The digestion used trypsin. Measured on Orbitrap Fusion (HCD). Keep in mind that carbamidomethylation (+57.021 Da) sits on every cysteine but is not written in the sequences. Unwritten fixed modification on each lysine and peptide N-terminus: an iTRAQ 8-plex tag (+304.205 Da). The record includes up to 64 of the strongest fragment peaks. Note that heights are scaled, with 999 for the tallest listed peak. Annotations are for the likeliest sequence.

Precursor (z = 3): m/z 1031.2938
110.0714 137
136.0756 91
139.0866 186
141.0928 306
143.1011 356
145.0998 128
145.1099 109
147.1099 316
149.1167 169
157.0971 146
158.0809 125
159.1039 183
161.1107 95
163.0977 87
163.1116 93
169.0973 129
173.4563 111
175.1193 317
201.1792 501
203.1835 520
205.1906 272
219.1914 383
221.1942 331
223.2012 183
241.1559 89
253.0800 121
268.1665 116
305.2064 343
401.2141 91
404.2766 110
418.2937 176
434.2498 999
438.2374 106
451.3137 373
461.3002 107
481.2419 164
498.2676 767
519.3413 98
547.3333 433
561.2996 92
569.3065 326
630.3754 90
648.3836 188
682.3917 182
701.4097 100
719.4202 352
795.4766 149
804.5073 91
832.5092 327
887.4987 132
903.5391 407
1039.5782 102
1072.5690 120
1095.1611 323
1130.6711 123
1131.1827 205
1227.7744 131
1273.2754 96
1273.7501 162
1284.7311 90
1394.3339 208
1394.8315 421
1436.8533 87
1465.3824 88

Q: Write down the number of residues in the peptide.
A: 20 residues.

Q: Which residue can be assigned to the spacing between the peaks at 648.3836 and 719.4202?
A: The peaks are 71.0366 apart, matching alanine (A) with residue mass 71.0371.

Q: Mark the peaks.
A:
- 169.0973: int AP
- 175.1193: y1
- 401.2141: y3
- 434.2498: b1
- 481.2419: y4-NH3
- 498.2676: y4
- 519.3413: a2
- 547.3333: b2
- 569.3065: y5
- 630.3754: b3-H2O
- 648.3836: b3
- 682.3917: y6
- 701.4097: b4-H2O
- 719.4202: b4
- 795.4766: y7
- 832.5092: b5
- 903.5391: b6
- 1095.1611: y14²⁺
- 1130.6711: y15²⁺
- 1131.1827: y15²⁺ isotope
- 1227.7744: y8
- 1273.2754: y18²⁺

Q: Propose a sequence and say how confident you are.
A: EITALAPSTMKIKIIAPPER (99%)

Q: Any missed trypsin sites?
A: 2 skipped, after K11 and K13.

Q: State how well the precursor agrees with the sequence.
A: Using the theoretical m/z of 1031.2942, one obtains an error of -0.4 ppm.